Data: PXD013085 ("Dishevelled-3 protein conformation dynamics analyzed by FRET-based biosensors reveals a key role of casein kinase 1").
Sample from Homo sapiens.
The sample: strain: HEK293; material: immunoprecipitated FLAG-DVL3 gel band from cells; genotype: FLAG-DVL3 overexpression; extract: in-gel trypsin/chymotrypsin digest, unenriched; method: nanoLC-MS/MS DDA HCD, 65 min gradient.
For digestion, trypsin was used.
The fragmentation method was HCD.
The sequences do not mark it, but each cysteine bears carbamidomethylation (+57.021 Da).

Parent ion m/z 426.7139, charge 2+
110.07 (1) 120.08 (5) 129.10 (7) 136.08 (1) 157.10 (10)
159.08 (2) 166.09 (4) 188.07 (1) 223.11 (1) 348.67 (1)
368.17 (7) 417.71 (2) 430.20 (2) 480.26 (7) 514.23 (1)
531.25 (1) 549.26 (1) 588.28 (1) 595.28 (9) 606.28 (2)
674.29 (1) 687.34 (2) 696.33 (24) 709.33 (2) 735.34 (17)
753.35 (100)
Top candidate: VGTDRTGF
Estimated probability: 0.99
Runners-up: none
Calculated mass: 851.4137 Da | Intensity explained: 93% | Backbone bonds with an ion: 6 of 7 | Protein's organism: Homo sapiens | Neutral mass: 851.413 Da | Specificity: one end was not made by the enzyme
Fragment ions: 166.09: y1+, 223.11: y2+, 480.26: y4+, 595.28: y5+, 696.33: y6+, 348.67: y6++, 753.35: y7+, 157.10: b2+, 687.34: b7+, 735.34: y7-H2O+, 368.17: y7-H2O++, 129.10: a2+, 417.71: parent-H2O++, 159.08: internal-GT, 430.20: internal-GTDR, 120.08: imm F